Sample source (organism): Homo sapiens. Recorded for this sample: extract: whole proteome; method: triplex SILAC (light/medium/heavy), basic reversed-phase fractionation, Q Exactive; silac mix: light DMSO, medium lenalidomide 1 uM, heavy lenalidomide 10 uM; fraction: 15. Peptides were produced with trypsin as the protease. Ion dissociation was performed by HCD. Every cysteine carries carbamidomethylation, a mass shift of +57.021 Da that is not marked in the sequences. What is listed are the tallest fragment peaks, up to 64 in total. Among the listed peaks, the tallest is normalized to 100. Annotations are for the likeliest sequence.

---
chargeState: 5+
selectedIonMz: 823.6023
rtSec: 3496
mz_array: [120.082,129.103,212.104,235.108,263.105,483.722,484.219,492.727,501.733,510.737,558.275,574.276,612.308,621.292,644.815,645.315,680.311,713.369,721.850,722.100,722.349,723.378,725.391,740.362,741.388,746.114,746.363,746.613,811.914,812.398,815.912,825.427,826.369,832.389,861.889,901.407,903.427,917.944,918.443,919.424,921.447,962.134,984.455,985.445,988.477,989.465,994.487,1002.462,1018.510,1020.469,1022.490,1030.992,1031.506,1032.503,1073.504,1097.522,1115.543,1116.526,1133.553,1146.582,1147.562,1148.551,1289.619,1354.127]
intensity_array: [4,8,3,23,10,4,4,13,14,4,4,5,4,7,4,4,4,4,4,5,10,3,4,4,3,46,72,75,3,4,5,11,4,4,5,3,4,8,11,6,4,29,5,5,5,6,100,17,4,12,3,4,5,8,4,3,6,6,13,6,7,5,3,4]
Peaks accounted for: 1018.51 -> y8; 1146.58 -> y9; 811.91 -> y13²⁺; 917.94 -> y15²⁺; 612.31 -> y15³⁺; 1030.99 -> y17²⁺; 962.13 -> y25³⁺; 994.49 -> y26³⁺; 263.11 -> b2; 621.29 -> b5; 832.39 -> b7; 919.42 -> b8; 1020.47 -> b9; 510.74 -> b9²⁺; 1133.55 -> b10; 129.10 -> y1-H2O; 1022.49 -> y17-NH3²⁺; 901.41 -> b8-H2O; 1002.46 -> b9-H2O; 501.73 -> b9-H2O²⁺; 1115.54 -> b10-H2O; 1116.53 -> b10-NH3; 558.28 -> b10-H2O²⁺; 235.11 -> a2; 212.10 -> int. PN; 120.08 -> Imm-F; 918.44 -> y15²⁺+i
Hits: {"DFEKTPNSTLPPAGRPSEEPEPDYEAIQTLNREEEK": "90%"}
Mods: none
Chemical formula: C177H273N47O66
Calculated mass: 4112.9451 Da
Precursor error: +7.3 ppm
Intensity explained: 47%
Protein's organism: Homo sapiens